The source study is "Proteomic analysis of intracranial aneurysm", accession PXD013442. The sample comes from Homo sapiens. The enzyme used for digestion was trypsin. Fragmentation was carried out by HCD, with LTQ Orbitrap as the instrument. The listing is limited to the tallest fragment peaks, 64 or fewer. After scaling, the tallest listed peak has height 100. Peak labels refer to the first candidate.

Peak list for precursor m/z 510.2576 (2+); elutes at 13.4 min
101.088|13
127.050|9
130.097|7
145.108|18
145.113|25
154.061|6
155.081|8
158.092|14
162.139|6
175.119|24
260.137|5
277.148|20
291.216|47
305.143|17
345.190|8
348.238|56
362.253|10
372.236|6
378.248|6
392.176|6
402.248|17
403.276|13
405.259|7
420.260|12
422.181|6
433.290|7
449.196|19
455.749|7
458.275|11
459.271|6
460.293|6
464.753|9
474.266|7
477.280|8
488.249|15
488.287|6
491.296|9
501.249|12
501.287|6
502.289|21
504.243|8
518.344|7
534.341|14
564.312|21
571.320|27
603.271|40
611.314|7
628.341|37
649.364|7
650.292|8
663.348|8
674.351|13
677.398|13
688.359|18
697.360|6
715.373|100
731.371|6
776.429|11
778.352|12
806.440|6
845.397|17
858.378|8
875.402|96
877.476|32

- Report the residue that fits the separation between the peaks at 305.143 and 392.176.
  The difference is 87.033, which corresponds to serine (S), residue mass 87.032.

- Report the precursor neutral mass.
  1018.501 Da = 2 × (m/z − 1.00728).

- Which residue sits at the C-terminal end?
  R = arginine.

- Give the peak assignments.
  - 175.119: y1
- 474.266: y4
- 571.320: y5
- 628.341: y6
- 715.373: y7
- 305.143: b1
- 392.176: b2
- 449.196: b3
- 603.271: b5
- 845.397: b7
- 158.092: y1-NH3
- 611.314: y6-NH3
- 697.360: y7-H2O
- 277.148: a1
- 501.249: precursor-H2O++

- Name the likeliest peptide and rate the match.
  1) (+144.10)-C(+57.02)SGPGLER, 0.99